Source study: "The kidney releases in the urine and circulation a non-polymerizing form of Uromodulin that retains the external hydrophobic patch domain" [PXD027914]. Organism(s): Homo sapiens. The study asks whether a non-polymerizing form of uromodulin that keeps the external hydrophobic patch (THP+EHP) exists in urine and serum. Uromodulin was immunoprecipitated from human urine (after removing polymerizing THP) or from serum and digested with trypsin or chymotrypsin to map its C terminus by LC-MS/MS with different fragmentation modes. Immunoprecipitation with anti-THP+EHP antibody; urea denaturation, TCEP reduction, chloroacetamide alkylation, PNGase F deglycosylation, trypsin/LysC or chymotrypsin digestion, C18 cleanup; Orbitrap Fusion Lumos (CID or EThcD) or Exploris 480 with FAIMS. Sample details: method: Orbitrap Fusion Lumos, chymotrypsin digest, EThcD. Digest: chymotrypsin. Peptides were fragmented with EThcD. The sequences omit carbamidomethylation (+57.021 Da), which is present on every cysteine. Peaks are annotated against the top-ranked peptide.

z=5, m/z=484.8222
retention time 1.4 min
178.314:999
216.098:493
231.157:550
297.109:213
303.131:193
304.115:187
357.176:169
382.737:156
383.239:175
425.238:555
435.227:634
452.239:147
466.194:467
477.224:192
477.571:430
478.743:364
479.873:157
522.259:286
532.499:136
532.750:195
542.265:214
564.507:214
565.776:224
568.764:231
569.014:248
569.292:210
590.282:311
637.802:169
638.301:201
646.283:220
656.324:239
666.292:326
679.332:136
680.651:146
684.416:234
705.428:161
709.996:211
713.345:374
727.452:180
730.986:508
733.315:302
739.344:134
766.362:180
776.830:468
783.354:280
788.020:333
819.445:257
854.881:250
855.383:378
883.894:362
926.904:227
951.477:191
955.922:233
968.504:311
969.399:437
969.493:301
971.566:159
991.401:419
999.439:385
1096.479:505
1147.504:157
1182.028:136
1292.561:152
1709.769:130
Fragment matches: y25++ 1182.028, z11 991.401, z12 +R 1147.504, z14++ +SG 646.283, z16++ +SS 733.315, z17++ +S 776.830, z18++ +R 854.881, z20++ +SG 926.904, z22+++ +SG 666.292, z24+++ +HG 730.986, c2 +GR 231.157, c4 +HG 425.238, c6 +SG 569.292, c7 +S 656.324, c8 +G 713.345, c8++ 357.176, c9++ +R 435.227, c10++ +S 478.743, c11++ +S 522.259, c12++ +S 565.776, c14++ +SG 637.802, c15+++ +R 477.571, c17+++ +HG 542.265, c19+++ +SG 590.282, c21+++ +SG 638.301, c23+++ +QS 709.996, z14+H 1292.561, z18+H 1709.769, internal QS 216.098, internal QSS 303.131, z18++ isotope 855.383
Best candidate: GRHGSGSGRSSSSGRHGSGSGQSSGF
Reliability: 99%
Also possible: none
Elemental formula: C92H146N40O38; Matched intensity: 52%; Bonds covered: 16 of 25; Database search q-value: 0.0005; Source protein: Hornerin (HRNR, Q86YZ3); Location: 907-932; Neutral mass: 2419.075 Da; Order not fixed by the main ion series: H3-G4, S5-G6, S13-G14, H16-G17, S18-G19, S20-G21, Q22-S23, S24-F26